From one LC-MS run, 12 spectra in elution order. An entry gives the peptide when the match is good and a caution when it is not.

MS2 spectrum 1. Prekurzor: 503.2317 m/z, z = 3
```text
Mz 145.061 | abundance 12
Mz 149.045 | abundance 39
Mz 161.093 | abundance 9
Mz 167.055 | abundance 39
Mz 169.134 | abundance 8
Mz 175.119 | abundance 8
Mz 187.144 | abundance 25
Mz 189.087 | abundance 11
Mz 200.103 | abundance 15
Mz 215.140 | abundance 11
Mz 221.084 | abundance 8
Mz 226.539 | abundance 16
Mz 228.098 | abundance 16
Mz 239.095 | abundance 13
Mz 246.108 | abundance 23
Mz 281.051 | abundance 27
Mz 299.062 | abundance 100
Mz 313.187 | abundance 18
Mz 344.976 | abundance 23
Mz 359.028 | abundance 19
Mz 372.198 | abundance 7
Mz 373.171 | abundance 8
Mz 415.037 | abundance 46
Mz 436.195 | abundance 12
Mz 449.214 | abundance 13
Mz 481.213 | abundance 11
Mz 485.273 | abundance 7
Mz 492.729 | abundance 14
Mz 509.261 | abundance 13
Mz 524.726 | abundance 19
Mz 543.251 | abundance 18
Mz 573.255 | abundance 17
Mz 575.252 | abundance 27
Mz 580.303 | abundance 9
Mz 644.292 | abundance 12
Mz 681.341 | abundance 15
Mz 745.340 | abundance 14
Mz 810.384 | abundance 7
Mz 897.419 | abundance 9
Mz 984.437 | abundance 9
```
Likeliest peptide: SGTLTSSETAHNM(+15.99)R
How sure: very strong, 99%
Marked peaks: y1 175.119, y3 436.195, y4 573.255, y5 644.292, y6 745.340, y6^2 373.171, y8^2 481.213, y9^2 524.726, y10^2 575.252, b2 145.061, b3 246.108, y3-64 372.198, y4-64 509.261, y6-64 681.341, y7-64 810.384, y8-64 897.419, y8-64^2 449.214, y9-64^2 492.729, y10-64^2 543.251, b3-18 228.098

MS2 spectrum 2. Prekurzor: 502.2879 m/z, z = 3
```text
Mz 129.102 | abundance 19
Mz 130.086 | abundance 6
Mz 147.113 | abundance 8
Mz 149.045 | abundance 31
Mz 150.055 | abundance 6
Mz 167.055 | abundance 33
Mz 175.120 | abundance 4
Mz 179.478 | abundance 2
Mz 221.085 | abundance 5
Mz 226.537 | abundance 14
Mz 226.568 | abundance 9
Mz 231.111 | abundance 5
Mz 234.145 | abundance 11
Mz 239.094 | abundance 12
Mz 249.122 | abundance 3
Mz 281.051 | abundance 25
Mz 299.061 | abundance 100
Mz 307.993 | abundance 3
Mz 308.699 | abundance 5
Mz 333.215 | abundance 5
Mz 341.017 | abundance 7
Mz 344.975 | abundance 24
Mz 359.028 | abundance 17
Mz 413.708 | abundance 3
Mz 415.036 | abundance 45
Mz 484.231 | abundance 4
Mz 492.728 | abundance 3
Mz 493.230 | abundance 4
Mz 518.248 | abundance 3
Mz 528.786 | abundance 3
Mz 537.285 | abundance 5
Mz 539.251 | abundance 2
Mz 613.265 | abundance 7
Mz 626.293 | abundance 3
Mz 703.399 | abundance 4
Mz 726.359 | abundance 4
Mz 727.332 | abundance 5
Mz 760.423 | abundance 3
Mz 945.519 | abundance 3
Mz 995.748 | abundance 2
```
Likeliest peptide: VKRPYTAEQVVSK
How sure: strong, 90%
Marked peaks: y1 147.113, y2 234.145, y3 333.215, y7 760.423, y12^2 703.399, b8 945.519, y1-18 129.102, y1-17 130.086, b9-17^2 528.786

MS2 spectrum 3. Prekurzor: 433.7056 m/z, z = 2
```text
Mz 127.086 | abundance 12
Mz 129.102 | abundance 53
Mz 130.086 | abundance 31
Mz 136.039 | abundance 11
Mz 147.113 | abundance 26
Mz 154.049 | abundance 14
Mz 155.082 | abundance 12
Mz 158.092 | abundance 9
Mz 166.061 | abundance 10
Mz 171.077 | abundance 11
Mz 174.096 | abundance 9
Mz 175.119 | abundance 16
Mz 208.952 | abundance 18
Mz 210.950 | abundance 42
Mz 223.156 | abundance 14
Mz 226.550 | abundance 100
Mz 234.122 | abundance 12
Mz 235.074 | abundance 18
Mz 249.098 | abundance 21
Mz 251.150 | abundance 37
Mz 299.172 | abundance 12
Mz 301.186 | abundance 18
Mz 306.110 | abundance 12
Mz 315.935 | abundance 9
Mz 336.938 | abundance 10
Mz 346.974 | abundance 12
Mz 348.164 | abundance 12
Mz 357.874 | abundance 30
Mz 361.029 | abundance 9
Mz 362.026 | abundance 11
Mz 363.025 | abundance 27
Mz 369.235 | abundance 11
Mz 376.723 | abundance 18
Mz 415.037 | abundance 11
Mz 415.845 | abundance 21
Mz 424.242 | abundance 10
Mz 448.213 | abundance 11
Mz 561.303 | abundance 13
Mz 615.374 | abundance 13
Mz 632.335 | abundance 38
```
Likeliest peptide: SM(+15.99)ALESGR
How sure: strong, 90%
Marked peaks: y1 175.119, y4 448.213, y5 561.303, y6 632.335, b2 235.074, b3 306.110, y1-17 158.092, b2-64 171.077

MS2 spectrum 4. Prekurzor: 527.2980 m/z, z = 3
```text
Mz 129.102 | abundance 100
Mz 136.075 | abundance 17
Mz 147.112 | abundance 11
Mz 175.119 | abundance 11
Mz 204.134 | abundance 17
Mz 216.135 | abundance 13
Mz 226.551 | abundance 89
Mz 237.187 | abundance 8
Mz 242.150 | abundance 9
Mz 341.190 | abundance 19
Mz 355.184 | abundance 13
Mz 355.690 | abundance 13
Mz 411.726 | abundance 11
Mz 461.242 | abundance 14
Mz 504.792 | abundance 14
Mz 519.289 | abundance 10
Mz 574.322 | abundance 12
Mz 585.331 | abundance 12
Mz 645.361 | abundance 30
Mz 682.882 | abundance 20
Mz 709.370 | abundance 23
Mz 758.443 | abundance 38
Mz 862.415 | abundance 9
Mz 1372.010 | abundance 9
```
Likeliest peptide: SKINEHIIALQEGK
How sure: very strong, 99%
Marked peaks: y1 147.112, y2 204.134, y4 461.242, y5 574.322, y6 645.361, y7 758.443, y9^2 504.792, y12^2 682.882, b2 216.135, b6 709.370, b6^2 355.184, b7^2 411.726, y1-18 129.102, int. LQ 242.150

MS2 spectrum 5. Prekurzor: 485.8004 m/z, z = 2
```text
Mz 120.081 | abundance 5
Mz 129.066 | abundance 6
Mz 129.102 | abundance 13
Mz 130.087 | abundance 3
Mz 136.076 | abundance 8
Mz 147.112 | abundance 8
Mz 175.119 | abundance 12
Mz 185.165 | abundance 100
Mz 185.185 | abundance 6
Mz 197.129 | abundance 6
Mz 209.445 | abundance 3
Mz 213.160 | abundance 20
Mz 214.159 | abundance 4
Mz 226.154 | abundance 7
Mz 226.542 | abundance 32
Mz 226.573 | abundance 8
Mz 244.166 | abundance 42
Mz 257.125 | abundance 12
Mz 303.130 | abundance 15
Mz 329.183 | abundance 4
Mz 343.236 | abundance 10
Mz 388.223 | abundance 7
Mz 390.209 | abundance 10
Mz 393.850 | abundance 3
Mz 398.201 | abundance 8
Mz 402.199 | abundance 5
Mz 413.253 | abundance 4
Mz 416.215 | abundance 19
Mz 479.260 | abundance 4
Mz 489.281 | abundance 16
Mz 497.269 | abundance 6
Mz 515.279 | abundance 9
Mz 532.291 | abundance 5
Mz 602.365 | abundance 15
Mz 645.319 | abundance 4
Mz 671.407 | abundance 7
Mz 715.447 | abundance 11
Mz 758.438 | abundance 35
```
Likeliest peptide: LVSSGAIVPK
How sure: very strong, 99%
Marked peaks: y1 147.112, y2 244.166, y3 343.236, y7 671.407, y8 758.438, b2 213.160, b6 515.279, y1-18 129.102, y1-17 130.087, y2-18 226.154, b6-18 497.269, a2 185.165, int. VP 197.129, int. SSGA 303.130, int. SGAI 329.183
Looks chimeric with: GAQLLVGGTR/2 at m/z 486.29, with b2 129.066, y1 175.119, b3 257.125, y4 390.209, y6 602.365, y7 715.447

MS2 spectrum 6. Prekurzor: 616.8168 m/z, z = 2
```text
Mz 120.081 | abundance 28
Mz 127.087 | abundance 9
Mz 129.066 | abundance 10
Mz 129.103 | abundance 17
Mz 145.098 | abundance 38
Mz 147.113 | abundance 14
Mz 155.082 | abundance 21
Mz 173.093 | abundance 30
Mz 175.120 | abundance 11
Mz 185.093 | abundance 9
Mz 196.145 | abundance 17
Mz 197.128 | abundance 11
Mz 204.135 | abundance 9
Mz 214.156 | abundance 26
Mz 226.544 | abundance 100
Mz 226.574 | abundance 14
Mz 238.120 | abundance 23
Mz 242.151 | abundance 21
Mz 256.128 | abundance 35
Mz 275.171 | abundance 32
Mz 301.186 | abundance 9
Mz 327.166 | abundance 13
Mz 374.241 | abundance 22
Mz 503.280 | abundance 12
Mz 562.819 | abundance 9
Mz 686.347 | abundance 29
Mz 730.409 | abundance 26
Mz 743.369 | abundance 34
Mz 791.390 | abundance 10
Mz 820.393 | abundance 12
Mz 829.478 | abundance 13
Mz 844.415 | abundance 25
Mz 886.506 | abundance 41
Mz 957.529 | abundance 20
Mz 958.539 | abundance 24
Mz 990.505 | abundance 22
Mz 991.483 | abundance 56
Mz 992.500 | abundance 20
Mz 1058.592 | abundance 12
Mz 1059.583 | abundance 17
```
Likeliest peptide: QIFTGPPESTR
How sure: very strong, 99%
Marked peaks: y1 175.120, y6 686.347, y7 743.369, y8 844.415, y9 991.483, b2 242.151, a2 214.156, int. TGP-18 238.120, int. TGP 256.128, F immonium 120.081
Looks chimeric with: ATTAGVNLEVGAK/2 at m/z 615.84, with y1 147.113, b2 173.093, y3 275.171, y4 374.241, y5 503.280, y7 730.409, y8 829.478

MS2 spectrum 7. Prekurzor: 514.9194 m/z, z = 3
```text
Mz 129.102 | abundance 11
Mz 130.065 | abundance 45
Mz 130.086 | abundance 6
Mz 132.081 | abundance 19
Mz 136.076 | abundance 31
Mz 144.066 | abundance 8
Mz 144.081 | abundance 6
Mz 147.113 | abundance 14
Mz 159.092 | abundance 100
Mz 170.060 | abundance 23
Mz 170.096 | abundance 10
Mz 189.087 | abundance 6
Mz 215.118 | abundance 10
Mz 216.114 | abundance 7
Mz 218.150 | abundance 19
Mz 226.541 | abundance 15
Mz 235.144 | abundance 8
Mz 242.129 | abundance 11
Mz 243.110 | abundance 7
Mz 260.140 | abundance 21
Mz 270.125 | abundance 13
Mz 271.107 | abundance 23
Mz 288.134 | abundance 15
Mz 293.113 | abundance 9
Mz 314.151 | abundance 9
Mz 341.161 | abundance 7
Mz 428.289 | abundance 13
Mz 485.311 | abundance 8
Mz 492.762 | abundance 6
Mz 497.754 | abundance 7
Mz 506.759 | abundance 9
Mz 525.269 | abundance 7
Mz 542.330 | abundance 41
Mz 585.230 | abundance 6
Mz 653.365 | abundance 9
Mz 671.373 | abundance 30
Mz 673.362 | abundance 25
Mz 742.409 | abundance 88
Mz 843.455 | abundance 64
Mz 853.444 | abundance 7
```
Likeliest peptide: DTYVYEVPDKTGR
How sure: weak, 60%
Marked peaks: y6 673.362, y2-17 215.118, a2 189.087, Y immonium 136.076
Looks chimeric with: WTAEGGPLAK/2 at m/z 515.27, with y1 147.113, y2 218.150, b2 288.134, y4 428.289, y5 485.311, y6 542.330, y7 671.373, y8 742.409, y9 843.455

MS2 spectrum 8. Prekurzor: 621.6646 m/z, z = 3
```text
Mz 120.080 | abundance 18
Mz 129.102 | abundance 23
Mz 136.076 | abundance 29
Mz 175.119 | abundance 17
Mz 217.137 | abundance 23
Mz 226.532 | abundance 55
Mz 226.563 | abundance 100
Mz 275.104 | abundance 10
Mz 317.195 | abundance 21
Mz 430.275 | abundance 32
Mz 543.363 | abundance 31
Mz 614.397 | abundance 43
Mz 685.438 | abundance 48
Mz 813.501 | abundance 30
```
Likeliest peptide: MLKQYEEQQAALLAAR
How sure: strong, 90%
Marked peaks: y1 175.119, y3 317.195, y4 430.275, y5 543.363, y6 614.397, y7 685.438, y8 813.501, a2 217.137, Y immonium 136.076

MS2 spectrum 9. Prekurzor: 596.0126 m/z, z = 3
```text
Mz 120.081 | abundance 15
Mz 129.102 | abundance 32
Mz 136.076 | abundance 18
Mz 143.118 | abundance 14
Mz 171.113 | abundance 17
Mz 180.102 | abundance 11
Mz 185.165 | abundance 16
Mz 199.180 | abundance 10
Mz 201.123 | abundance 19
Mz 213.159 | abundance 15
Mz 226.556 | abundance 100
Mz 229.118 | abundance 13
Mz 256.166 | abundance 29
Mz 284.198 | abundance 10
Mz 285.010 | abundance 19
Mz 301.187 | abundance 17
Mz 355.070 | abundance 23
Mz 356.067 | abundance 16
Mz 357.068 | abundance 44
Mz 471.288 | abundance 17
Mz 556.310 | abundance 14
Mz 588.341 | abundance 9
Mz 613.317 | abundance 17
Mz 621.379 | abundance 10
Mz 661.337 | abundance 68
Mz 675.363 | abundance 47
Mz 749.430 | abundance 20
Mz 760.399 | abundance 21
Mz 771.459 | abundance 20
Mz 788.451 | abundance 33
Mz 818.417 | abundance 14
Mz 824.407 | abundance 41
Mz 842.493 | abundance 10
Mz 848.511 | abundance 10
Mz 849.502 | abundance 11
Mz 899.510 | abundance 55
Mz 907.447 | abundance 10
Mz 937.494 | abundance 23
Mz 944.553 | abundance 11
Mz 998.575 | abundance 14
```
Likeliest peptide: RPLIYAGAGVLSSSLGPK
How sure: strong, 90%
Marked peaks: y3 301.187, y6 588.341, y7 675.363, y8 788.451, y10 944.553, b7 771.459, b8 842.493, b9 899.510, b10 998.575, y1-18 129.102, Y immonium 136.076

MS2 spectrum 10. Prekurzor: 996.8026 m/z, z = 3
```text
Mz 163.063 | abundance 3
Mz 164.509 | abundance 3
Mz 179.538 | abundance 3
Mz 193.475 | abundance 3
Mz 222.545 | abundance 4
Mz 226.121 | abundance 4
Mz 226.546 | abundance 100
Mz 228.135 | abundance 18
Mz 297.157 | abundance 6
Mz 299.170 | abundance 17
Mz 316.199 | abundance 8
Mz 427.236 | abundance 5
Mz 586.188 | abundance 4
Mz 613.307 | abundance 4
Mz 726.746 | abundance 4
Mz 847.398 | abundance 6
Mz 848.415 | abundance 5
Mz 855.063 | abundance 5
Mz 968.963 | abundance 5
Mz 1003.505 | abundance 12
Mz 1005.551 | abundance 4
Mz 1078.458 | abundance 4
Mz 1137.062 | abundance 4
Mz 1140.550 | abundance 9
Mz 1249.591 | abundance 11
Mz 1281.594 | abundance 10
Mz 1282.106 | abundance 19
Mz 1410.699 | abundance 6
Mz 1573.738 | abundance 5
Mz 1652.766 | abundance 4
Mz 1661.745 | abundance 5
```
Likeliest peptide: INAQPGAALTDM(+15.99)ESYGNVHGVSFQYFR
How sure: strong, 90%
Marked peaks: y4 613.307, y6 847.398, y8 1003.505, y9 1140.550, y12 1410.699, y13 1573.738, y23^2 1281.594, b2 228.135, b3 299.170, b4 427.236, y23-64^2 1249.591, int. AQP 297.157, y23^2 M+1 1282.106

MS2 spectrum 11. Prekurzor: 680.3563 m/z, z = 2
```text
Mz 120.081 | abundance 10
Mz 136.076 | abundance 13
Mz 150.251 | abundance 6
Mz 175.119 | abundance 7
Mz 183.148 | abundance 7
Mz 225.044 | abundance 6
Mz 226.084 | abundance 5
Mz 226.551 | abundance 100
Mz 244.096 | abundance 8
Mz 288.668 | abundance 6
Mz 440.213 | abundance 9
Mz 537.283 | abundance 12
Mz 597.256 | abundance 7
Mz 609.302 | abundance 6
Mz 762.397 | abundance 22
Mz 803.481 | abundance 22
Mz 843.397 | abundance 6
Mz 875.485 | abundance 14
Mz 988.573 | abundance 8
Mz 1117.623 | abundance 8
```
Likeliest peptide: AGNEILPQWGFK
How sure: strong, 90%
Marked peaks: y4 537.283, y6 762.397, y7 875.485, y8 988.573, y9 1117.623, b3-17 226.084, F immonium 120.081

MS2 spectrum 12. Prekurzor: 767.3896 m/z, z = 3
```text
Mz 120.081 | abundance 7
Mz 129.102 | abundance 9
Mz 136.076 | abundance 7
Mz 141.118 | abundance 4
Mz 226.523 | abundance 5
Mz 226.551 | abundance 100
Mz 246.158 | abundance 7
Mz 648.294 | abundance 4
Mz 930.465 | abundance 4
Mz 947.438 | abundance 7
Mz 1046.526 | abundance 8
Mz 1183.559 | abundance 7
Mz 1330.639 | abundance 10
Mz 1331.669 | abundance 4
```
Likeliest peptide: ASNGLVDTVLFHVDALTGEDAR
How sure: strong, 90%
Marked peaks: y2 246.158, y6 648.294, y9 947.438, y10 1046.526, y11 1183.559, y12 1330.639, F immonium 120.081

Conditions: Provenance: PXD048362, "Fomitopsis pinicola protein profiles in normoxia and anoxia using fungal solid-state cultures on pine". Organism of origin: Fomitopsis pinicola. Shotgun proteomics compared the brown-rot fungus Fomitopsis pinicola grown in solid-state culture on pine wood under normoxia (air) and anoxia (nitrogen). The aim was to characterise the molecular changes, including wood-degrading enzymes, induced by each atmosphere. The enzyme used for digestion was trypsin. Measurements were performed with Orbitrap Exploris 480 as the instrument.